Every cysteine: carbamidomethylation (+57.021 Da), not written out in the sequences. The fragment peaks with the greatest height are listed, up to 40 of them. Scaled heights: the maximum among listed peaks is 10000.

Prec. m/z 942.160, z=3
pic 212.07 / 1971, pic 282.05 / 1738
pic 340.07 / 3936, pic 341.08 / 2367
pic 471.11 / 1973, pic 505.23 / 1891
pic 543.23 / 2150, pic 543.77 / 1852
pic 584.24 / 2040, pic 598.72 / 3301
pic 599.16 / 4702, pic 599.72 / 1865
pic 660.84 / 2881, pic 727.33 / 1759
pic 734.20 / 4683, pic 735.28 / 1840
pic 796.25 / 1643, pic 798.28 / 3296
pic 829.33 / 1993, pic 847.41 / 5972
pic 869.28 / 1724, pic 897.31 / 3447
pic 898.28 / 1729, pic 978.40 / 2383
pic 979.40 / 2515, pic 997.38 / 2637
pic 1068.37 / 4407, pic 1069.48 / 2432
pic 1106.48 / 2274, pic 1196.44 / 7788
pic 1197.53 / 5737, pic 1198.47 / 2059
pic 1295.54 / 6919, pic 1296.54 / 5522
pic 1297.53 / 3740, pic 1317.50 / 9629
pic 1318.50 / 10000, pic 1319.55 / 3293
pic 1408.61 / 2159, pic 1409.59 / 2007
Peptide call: LSVVAFDHQAQVIVPNQMINDSASIK [probable]
Modified residues: none | Matched intensity: 66% | Bond coverage: 12 of 25 | Protein: von Willebrand factor, type A (Tery_1244, Q116I2) | Location: 79-104 | Precursor neutral mass: 2823.458 Da | Order taken from the database: L1-H8, P15-N16, N20-D21, S22-K26
Ion assignments: 282.05 (b3-H2O), 505.23 (y5), 598.72 (b11++), 734.20 (y7), 735.28 (y7 13C), 829.33 (y8-H2O), 847.41 (y8), 869.28 (b8), 978.40 (y9), 979.40 (b9-H2O), 997.38 (b9), 1068.37 (b10), 1069.48 (b10 13C), 1106.48 (y10), 1196.44 (b11), 1197.53 (b11 13C), 1295.54 (b12), 1296.54 (b12 13C), 1317.50 (y12), 1318.50 (y12 13C), 1408.61 (b13), 1409.59 (b13 13C)

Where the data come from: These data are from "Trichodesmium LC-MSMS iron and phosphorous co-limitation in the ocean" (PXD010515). Source species: Trichodesmium erythraeum IMS101. Experimental condition: strain: IMS101. The peptides come from proteins digested with trypsin. The measurements were made on Orbitrap Fusion. Fragment tolerance: 0.5 m/z.